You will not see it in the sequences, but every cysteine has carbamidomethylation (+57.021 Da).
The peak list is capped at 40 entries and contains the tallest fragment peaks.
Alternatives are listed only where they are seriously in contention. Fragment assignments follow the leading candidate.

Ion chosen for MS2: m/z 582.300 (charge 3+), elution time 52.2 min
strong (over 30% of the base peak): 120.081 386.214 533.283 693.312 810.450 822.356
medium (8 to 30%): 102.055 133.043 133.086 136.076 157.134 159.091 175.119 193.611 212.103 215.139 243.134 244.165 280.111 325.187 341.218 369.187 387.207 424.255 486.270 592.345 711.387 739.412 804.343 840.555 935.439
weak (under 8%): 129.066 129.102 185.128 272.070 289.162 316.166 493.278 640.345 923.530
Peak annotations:
175.119: y1
289.162: y2
386.214: y3
193.611: y3 2+
533.283: y4
693.312: y5
822.356: y6
935.439: y7
424.255: b4
592.345: b6
739.412: b7
810.450: b8
923.530: b9
369.187: y3-NH3
804.343: y6-H2O
157.134: int. AL-CO
185.128: int. AL
212.103: int. PN
215.139: int. LE-CO
243.134: int. LE
316.166: int. PAF
325.187: int. PNL
493.278: int. PNLPA
640.345: int. PNLPAF
102.055: immonium E
120.081: immonium F
133.043: immonium C(cam)
Putative peptide: VPNLPAFALECFPNR
Probability correct: 0.99
Chemical formula: C80H121N21O21S
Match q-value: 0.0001

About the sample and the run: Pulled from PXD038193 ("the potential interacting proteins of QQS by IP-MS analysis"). Sample source (organism): Arabidopsis thaliana. Recorded for this sample: material: anthers; time: flower stage 12-15; genotype: QQS overexpression (35S:QQS-Flag); extract: anti-FLAG immunoprecipitation. Digestion of the proteins employed trypsin. The spectra come from LTQ, and fragmentation was by HCD.